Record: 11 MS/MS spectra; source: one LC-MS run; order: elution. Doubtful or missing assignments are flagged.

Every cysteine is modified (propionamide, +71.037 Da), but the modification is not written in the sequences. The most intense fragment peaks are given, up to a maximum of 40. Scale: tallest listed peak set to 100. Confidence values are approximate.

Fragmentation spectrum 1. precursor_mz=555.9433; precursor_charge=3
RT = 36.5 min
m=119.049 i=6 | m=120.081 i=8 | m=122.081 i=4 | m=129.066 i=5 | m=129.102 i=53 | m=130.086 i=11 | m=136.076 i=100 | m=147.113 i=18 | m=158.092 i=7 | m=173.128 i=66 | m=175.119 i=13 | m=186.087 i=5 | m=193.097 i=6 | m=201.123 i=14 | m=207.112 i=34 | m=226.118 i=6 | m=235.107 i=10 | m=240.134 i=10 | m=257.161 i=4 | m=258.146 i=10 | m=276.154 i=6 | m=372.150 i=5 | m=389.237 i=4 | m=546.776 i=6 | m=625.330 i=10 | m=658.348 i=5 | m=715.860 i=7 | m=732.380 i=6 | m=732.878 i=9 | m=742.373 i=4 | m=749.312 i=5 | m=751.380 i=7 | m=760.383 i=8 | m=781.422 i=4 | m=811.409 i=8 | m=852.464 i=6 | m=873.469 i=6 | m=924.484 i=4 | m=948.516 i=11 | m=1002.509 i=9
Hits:
1. YADGQKEINEQLEK via the M+1 peak (confident, 99%)
Explained intensity: 60%
Backbone bonds with an ion: 9 of 13
Order not fixed by the main ion series: G4-K6, N9-Q11
Fragment assignments:
  129.102 y1-H2O+
  130.086 y1-NH3+
  136.076 Imm-Y
  147.113 y1+
  158.092 int GQ-CO
  186.087 int GQ
  207.112 a2+
  235.107 b2+
  257.161 int QK
  258.146 y2-H2O+
  276.154 y2+
  372.150 int NEQ
  389.237 y3+
  658.348 y11++
  715.860 y12++
  742.373 y6-H2O+
  751.380 y13++
  760.383 y6+
  873.469 y7+
  1002.509 y8+

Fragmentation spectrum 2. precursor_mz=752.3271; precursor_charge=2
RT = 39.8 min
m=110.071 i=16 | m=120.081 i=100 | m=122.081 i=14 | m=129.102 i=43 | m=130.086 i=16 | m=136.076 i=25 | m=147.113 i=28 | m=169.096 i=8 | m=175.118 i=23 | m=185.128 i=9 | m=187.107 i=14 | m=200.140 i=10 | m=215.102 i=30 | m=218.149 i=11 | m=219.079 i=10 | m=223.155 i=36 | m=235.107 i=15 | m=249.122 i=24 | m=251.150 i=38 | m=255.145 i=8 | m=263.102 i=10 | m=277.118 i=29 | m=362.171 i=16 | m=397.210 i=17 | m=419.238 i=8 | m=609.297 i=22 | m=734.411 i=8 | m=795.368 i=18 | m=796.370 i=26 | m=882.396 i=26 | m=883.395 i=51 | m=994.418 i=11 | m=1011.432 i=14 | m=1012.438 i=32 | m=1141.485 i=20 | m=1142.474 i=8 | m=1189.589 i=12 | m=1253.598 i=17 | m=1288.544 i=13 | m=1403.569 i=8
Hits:
1. VDFEESGEGGGGYAK via the M+2 peak (confident, 99%)
Explained intensity: 58%
Backbone bonds with an ion: 8 of 14
Order not fixed by the main ion series: V1-D2, G7-E8, G9-Y13
Fragment assignments:
  120.081 Imm-F
  129.102 y1-H2O+
  130.086 y1-NH3+
  136.076 Imm-Y
  147.113 y1+
  187.107 a2+
  200.140 y2-H2O+
  215.102 b2+
  218.149 y2+
  362.171 b3+
  609.297 y7+
  795.368 y9+
  796.370 y9+ iso1
  882.396 y10+
  883.395 y10+ iso1
  994.418 y11-NH3+
  1011.432 y11+
  1012.438 y11+ iso1

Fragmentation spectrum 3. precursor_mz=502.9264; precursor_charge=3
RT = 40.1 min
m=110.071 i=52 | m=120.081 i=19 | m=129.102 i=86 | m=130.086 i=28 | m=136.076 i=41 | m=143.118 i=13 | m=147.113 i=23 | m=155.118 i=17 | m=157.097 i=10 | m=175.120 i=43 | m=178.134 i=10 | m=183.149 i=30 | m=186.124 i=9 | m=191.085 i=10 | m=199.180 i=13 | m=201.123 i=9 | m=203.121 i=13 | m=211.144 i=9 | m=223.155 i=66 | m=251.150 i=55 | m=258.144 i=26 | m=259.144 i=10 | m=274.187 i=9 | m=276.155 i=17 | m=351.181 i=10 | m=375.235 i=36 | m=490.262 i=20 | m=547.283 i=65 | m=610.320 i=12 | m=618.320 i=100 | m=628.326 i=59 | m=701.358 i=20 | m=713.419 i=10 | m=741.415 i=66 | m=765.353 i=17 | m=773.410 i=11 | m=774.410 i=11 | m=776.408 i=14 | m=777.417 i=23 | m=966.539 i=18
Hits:
1. KAEELGLM[+15.9949]AGDTVR via the M+1 peak (confident, 99%)
Explained intensity: 41%
Backbone bonds with an ion: 8 of 13
Order not fixed by the main ion series: K1-G6
Fragment assignments:
  175.120 y1+
  274.187 y2+
  375.235 y3+
  490.262 y4+
  547.283 y5+
  610.320 b6-H2O+
  618.320 y6+
  628.326 b6+
  701.358 y7-CH4SO+
  713.419 a7+
  741.415 b7+
  765.353 y7+

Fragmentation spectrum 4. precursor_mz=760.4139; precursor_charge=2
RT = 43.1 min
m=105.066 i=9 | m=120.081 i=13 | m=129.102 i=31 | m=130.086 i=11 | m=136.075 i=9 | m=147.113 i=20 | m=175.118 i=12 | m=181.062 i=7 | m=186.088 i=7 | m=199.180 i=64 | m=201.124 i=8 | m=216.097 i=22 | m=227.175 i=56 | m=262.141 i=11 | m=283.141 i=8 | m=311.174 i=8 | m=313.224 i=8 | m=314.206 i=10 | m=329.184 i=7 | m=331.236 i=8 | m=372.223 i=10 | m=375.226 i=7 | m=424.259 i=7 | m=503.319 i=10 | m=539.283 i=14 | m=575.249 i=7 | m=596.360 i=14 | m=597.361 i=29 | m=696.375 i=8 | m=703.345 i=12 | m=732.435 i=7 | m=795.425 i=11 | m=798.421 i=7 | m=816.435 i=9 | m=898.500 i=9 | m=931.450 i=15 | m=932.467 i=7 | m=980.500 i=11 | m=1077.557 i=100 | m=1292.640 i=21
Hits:
1. ILSQPGQYEKLDK via the M+1 peak (confident, 99%)
Explained intensity: 73%
Backbone bonds with an ion: 9 of 12
Order not fixed by the main ion series: G6-Q7, Y8-E9
Fragment assignments:
  129.102 y1-H2O+
  130.086 y1-NH3+
  136.075 Imm-Y
  147.113 y1+
  186.088 int GQ
  199.180 a2+
  201.124 int LS
  216.097 int SQ
  227.175 b2+
  262.141 y2+
  283.141 int QPG
  311.174 int LSQ-H2O
  314.206 b3+
  329.184 int LSQ
  375.226 y3+
  424.259 b4-H2O+
  503.319 y4+
  539.283 y9++
  575.249 int PGQYE
  703.345 int PGQYEK
  795.425 y6+
  980.500 y8+
  1077.557 y9+
  1292.640 y11+

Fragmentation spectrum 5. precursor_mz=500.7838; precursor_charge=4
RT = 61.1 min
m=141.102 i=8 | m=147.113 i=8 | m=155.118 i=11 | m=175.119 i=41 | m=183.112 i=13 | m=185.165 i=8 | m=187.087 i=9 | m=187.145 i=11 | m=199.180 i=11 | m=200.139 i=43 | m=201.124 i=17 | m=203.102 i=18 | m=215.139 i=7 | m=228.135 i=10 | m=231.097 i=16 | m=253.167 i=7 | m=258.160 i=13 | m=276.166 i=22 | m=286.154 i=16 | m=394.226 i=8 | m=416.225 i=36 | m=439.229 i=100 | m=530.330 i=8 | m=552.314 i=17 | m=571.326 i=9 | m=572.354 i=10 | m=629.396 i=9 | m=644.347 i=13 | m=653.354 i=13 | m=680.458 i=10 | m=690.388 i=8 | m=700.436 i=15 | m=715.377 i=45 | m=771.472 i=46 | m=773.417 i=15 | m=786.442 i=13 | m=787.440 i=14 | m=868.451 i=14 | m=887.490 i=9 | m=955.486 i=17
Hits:
1. NLIRPVLTHSSQTIYTR via the M+1 peak (confident, 99%)
Explained intensity: 39%
Backbone bonds with an ion: 7 of 16
Order not fixed by the main ion series: N1-L2, I3-H9, S11-T13
Fragment assignments:
  175.119 y1+
  187.145 int LT-CO
  200.139 a2+
  215.139 int LT
  228.135 b2+
  276.166 y2+
  439.229 y3+
  552.314 y4+
  868.451 y7+
  955.486 y8+

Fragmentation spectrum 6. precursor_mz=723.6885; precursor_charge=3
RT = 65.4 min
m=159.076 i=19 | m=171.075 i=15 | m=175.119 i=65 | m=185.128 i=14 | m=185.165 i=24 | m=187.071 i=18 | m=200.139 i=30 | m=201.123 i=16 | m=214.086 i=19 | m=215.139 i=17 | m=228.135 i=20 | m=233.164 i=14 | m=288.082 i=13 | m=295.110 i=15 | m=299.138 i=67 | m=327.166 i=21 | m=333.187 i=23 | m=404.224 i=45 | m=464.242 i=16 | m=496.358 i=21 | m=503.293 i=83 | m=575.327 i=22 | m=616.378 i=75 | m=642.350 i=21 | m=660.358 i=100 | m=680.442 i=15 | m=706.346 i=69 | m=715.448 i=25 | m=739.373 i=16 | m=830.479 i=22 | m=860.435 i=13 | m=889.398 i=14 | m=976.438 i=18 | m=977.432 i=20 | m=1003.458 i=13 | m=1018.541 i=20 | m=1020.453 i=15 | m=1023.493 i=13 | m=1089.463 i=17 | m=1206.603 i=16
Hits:
1. VGSTPTYNGN[+0.9840]GTSTDVIVASAR via the M+1 peak (tentative, 45%)
2. VGSTPTYN[+0.9840]GNGTSTDVIVASAR via the M+1 peak (tentative, 45%)
Fragment assignments under the best match:
  159.076 int GT
  175.119 y1+
  327.166 b4-H2O+
  333.187 y3+
  404.224 y4+
  503.293 y5+
  616.378 y6+
  706.346 b7+
  715.448 y7+
  830.479 y8+
  1018.541 y10+

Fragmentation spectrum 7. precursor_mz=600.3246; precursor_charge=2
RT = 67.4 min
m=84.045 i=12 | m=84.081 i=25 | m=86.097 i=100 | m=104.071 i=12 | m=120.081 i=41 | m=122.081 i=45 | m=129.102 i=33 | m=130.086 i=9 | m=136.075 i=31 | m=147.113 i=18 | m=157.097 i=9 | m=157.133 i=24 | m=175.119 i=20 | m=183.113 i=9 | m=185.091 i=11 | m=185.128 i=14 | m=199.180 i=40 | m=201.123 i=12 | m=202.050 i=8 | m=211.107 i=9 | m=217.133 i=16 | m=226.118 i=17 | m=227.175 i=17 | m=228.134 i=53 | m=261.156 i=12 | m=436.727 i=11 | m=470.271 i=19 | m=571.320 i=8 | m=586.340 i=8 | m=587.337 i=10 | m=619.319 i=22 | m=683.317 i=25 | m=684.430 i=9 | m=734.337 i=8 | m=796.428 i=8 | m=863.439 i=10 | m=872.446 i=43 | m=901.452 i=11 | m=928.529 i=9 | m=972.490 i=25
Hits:
1. LNVPQLTEER via the M+1 peak (tentative, 45%)
2. other (tentative, 55%)
Fragment assignments:
  84.045 Imm-E-H2O
  86.097 Imm-L/I
  175.119 y1+
  211.107 b2-NH3+
  228.134 b2+
  436.727 y7++
  872.446 y7+

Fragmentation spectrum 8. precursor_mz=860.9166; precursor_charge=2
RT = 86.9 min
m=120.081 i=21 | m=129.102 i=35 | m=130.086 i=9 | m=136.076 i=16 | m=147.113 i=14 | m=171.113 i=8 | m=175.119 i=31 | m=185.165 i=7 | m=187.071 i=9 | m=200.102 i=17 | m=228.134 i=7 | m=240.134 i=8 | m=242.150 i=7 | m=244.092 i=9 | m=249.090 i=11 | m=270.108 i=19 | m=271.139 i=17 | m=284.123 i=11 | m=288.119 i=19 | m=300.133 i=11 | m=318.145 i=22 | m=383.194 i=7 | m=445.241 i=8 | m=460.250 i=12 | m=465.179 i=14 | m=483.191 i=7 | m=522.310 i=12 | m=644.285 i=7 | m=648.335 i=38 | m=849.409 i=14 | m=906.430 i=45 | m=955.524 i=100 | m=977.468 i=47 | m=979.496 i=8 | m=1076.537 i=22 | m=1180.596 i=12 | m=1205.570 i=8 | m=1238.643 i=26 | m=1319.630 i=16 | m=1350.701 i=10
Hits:
1. DATLNEVAGPYEGLDR via the M+1 peak (confident, 99%)
Explained intensity: 42%
Backbone bonds with an ion: 10 of 15
Order not fixed by the main ion series: D1-A2, P10-E12, G13-D15
Fragment assignments:
  136.076 Imm-Y
  175.119 y1+
  187.071 b2+
  228.134 int VAG
  270.108 b3-H2O+
  288.119 b3+
  318.145 int GPY
  383.194 b4-H2O+
  460.250 y4+
  644.285 b6+
  849.409 y7+
  906.430 y8+
  977.468 y9+
  1076.537 y10+
  1205.570 y11+
  1319.630 y12+

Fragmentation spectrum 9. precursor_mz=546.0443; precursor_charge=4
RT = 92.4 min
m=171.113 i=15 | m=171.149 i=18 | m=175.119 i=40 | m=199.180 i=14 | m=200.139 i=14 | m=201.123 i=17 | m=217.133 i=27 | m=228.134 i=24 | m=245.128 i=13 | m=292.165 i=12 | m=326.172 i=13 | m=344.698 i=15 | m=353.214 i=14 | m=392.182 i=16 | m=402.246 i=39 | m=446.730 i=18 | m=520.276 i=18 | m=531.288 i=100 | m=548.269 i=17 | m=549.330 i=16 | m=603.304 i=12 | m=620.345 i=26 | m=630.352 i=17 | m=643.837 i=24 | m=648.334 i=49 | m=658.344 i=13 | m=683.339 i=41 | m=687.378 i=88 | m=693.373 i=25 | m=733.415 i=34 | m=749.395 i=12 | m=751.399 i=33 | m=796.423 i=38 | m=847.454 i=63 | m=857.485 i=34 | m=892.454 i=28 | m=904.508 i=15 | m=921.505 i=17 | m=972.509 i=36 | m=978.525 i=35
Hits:
1. YKLN[+0.9840]YIVGEKDGIGVENLR (confident, 98%)
Explained intensity: 53%
Backbone bonds with an ion: 12 of 18
Order not fixed by the main ion series: Y1-K2, L3-N4, G8-K10, G12-I13, N17-L18
Fragment assignments:
  171.113 int GI
  175.119 y1+
  200.139 int NL-CO
  228.134 int NL
  292.165 b2+
  392.182 int LN[+0.9840]Y
  402.246 y3+
  520.276 b4+
  531.288 y4+
  630.352 y5+
  643.837 y12++
  683.339 b5+
  687.378 y6+
  693.373 y13++
  796.423 b6+
  857.485 y8+
  972.509 y9+

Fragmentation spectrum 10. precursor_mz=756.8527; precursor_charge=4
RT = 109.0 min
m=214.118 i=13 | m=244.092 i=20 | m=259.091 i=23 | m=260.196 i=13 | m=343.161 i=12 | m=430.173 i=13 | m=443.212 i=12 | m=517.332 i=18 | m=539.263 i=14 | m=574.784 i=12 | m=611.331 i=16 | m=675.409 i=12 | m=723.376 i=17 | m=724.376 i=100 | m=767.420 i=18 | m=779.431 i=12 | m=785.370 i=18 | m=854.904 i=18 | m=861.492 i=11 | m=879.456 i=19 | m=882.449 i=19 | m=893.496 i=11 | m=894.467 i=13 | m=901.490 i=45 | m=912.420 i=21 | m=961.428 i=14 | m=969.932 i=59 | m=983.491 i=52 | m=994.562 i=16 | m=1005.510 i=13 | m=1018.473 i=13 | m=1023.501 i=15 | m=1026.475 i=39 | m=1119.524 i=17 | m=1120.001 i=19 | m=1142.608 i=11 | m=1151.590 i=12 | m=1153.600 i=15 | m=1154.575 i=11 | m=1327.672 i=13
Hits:
1. ALEEVNEWLDDNQDAEKEDFDEKLK via the M+2 peak (confident, 99%)
Explained intensity: 37%
Backbone bonds with an ion: 12 of 24
Order not fixed by the main ion series: A1-E4, V5-E7, N12-E16, F20-D21, E22-K23, L24-K25
Fragment assignments:
  260.196 y2+
  343.161 int EVN
  430.173 int NEW
  443.212 b4+
  517.332 y4+
  779.431 y6+
  785.370 b7+
  854.904 y14++
  894.467 y7+
  912.420 y15++
  961.428 y16-NH3++
  969.932 y16++
  1023.501 y8+
  1026.475 y17++
  1119.524 y18++
  1151.590 y9+

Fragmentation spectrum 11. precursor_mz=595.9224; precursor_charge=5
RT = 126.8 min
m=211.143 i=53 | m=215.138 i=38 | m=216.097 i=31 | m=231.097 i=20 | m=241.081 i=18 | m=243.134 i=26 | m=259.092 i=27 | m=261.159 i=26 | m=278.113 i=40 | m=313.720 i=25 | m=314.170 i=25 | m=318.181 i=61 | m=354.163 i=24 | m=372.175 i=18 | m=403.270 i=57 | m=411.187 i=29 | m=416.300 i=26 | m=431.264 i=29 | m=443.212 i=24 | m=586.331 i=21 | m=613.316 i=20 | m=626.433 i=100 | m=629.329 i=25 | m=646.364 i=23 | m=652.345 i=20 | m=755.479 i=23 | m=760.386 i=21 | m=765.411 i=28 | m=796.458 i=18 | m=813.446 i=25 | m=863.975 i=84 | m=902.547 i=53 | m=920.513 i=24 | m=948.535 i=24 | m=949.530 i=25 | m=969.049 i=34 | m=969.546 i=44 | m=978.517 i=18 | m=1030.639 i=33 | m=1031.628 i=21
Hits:
1. AIEELGFYNPLTDETHLKFEPIIKR via the M+2 peak (confident, 98%)
Explained intensity: 71%
Backbone bonds with an ion: 13 of 24
Order not fixed by the main ion series: A1-E3, L5-G6, Y8-N9, D13-L17, P21-I22, I23-R25
Fragment assignments:
  211.143 int PL
  215.138 int LT
  231.097 int ET
  241.081 int EE-H2O
  243.134 int IE
  259.092 int EE
  278.113 int YN
  313.720 y5++
  314.170 b3+
  318.181 int LGF
  354.163 int IEE-H2O
  372.175 int IEE
  416.300 y3+
  443.212 b4+
  613.316 b6+
  626.433 y5+
  646.364 y16+++
  755.479 y6+
  760.386 b7+
  813.446 y13++
  863.975 y14++
  902.547 y7+
  920.513 y15++
  969.049 y16++
  969.546 y16++ iso1
  1030.639 y8+

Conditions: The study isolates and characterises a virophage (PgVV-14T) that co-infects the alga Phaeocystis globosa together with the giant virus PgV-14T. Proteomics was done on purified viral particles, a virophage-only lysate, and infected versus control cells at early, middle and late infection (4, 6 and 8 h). Recorded for this sample: method: Q Exactive HF. Peptides were generated by digestion with trypsin. The spectra were recorded with HCD fragmentation.